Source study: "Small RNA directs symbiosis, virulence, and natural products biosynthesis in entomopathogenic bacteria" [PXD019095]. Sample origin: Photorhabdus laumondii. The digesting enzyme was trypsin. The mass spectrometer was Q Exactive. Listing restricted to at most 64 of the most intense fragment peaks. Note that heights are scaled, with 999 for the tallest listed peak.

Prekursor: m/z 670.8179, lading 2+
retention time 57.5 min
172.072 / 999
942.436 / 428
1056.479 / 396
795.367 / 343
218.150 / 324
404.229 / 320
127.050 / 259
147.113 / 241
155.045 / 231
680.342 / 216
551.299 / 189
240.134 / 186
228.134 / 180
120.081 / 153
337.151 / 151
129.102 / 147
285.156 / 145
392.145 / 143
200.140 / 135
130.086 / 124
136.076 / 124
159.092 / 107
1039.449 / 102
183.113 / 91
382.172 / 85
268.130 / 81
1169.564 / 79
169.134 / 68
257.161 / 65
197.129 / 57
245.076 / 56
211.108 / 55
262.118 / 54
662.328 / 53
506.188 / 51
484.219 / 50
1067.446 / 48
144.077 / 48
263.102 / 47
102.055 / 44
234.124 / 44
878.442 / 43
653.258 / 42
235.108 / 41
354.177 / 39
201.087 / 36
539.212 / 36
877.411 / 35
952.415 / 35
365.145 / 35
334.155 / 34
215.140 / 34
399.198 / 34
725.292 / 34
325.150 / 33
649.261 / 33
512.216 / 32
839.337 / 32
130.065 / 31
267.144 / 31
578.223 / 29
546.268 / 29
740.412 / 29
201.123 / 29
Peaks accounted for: y1 +K = 147.113, y2 +A = 218.150, y3 +W = 404.229, y4 +F = 551.299, y5 +E = 680.342, y6 +D = 795.367, y7 +F = 942.436, y8 +N = 1056.479, y9 +L = 1169.564, b2 +GN = 172.072, b3 +L = 285.156, b4 +N = 399.198, b5 +F = 546.268, y1-H2O = 129.102, y1-NH3 = 130.086, y2-H2O = 200.140, y2-NH3 = 201.123, y8-NH3 = 1039.449, b2-NH3 = 155.045, b3-H2O = 267.144, b3-NH3 = 268.130, b4-NH3 = 382.172, a2 = 144.077, a3 = 257.161, internal NL = 228.134, internal NF-CO = 234.124, internal FD-CO = 235.108, internal DE = 245.076, internal NF = 262.118, internal FD = 263.102, internal FW = 334.155, internal FDE = 392.145, internal NFDE = 506.188, internal FDEF = 539.212, internal DEFW = 578.223, E immonium = 102.055, F immonium = 120.081, W immonium = 159.092
Best candidate: GNLNFDEFWAK - 99%
Chemical formula: C63H85N15O18
Theoretical neutral mass: 1339.6197 Da
Matched intensity: 78%
Cleavages seen: 9 of 10
From protein: Methionine--tRNA ligase (metG, Q7N6J6)
Protein positions: 273-283